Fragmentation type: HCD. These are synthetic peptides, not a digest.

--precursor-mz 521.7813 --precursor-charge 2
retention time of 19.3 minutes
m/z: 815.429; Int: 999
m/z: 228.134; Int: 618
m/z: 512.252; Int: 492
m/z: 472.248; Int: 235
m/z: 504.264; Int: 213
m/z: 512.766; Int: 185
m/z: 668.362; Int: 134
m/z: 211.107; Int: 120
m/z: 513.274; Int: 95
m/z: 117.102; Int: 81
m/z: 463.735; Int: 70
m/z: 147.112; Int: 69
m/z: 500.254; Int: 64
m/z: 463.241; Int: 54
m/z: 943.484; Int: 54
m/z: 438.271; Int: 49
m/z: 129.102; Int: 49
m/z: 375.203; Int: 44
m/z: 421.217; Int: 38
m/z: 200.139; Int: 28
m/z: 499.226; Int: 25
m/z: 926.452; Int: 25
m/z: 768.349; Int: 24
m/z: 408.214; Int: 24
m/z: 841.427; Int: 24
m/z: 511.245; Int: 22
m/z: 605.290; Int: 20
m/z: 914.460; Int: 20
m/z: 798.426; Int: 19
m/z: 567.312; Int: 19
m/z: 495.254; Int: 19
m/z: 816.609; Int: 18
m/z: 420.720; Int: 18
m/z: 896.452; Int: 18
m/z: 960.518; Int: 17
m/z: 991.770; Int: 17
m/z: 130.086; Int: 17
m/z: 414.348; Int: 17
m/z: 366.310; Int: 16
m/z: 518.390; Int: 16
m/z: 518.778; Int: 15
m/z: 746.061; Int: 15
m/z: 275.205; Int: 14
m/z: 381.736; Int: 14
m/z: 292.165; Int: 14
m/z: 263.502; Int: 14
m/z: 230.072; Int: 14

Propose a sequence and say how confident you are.
VQFTEYKK (0.99)

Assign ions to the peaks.
y1-H2O	129.102
y1-NH3	130.086
y1	147.112
a2	200.139
b2-NH3	211.107
b2	228.134
y2	275.205
int(YK)	292.165
b3	375.203
y6^2	408.214
y3	438.271
y7-H2O^2	463.241
y7-NH3^2	463.735
y7^2	472.248
p-NH3^2	513.274
y4	567.312
b5	605.290
y5	668.362
b6	768.349
y6	815.429
b7	896.452
y7-NH3	926.452
y7	943.484

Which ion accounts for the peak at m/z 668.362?
It is y5 at m/z 668.362: the last 5 residues (TEYKK), charge 1+.

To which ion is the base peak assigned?
The peak at m/z 815.429 comes from y6, that is, the last 6 residues (FTEYKK), charge 1+.

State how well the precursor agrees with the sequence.
Calculated m/z: 521.7820; error: -1.4 ppm.

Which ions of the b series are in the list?
b2, b3, b5, b6 and b7.